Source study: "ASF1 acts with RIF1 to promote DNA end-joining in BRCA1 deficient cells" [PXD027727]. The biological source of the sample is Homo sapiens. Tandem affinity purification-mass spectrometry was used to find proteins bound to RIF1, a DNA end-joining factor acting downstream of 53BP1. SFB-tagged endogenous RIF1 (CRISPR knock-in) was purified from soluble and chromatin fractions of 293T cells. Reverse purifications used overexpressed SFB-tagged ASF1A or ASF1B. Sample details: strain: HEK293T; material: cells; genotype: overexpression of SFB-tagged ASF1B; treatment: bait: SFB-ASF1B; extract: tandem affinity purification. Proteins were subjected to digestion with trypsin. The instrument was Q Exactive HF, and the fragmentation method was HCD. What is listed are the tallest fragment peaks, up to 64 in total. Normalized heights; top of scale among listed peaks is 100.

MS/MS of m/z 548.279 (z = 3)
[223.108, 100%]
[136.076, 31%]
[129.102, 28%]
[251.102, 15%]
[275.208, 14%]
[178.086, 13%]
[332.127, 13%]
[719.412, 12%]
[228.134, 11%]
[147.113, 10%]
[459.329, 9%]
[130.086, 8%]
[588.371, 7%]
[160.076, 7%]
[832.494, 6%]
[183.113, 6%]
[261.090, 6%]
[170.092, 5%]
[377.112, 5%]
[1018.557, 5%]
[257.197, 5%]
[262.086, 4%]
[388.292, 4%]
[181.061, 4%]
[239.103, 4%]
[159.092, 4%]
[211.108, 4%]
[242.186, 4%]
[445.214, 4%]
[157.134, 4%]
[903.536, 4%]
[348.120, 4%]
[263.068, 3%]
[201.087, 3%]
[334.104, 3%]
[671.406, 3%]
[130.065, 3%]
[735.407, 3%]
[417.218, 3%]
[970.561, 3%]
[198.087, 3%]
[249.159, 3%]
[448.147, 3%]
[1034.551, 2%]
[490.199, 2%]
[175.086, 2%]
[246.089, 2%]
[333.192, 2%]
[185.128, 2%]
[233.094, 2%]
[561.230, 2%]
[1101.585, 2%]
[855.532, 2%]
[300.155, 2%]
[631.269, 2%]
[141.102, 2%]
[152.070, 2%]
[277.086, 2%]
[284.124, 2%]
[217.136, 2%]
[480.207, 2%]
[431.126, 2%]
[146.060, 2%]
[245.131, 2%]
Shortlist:
1) SYLNM(+15.99)DAIMEAIKK | 99%
Modifications: oxidation on M5; Monoisotopic mass: 1641.8106 Da; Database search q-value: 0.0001; From protein: Propionyl-CoA carboxylase alpha chain, mitochondrial (PCCA, P05165); Position in protein: 120-133; Species: Homo sapiens; Neutral mass: 1641.815 Da; Stretches of unproven order: S1-Y2, L3-M5
Marked peaks: 129.10 = y1-H2O | 130.09 = y1-NH3 | 136.08 = imm. Y | 147.11 = y1 | 157.13 = internal AI-CO | 185.13 = internal AI | 201.09 = internal EA | 217.14 = internal IM-CO | 223.11 = a2 | 228.13 = internal LN | 233.09 = b2-H2O | 242.19 = internal IK | 245.13 = internal IM | 251.10 = b2 | 257.20 = y2-H2O | 261.09 = internal ME | 262.09 = internal NM(+15.99) | 263.07 = internal M(+15.99)D | 275.21 = y2 | 300.16 = internal DAI | 332.13 = internal MEA | 334.10 = internal M(+15.99)DA | 377.11 = internal NM(+15.99)D | 388.29 = y3 | 445.21 = internal AIME | 448.15 = internal NM(+15.99)DA | 459.33 = y4 | 490.20 = internal LNM(+15.99)D | 588.37 = y5 | 719.41 = y6 | 832.49 = y7 | 903.54 = y8 | 1018.56 = y9